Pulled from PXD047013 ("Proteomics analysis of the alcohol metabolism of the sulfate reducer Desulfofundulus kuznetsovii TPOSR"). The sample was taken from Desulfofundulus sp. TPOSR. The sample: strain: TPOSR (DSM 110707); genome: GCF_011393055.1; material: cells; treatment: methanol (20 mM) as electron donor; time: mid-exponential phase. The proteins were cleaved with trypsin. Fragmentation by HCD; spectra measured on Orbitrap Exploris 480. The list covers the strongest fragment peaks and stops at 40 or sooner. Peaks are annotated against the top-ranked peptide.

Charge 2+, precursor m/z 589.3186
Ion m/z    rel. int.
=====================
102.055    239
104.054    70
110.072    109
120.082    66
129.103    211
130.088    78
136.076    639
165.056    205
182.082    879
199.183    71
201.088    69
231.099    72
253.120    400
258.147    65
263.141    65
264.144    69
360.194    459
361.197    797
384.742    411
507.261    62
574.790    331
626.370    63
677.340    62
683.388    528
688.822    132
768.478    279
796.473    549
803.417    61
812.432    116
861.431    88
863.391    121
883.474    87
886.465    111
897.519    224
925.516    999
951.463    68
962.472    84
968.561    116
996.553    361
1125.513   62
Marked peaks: imm. E = 102.055, imm. Y = 136.076, y1 = 182.082, a2 = 199.183, internal EA = 201.088, y2 = 253.120, b5 = 626.370, b6 = 683.388, a7 = 768.478, b7 = 796.473, a8 = 897.519, b8 = 925.516, y8 = 951.463, a9 = 968.561, b9 = 996.553
Rank 1: ILRENGIEAY
Confidence in the match: 99%
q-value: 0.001 | Precursor neutral mass: 1176.623 Da | Termini: one end was not made by the enzyme | Residues whose order the peaks leave open: R3-N5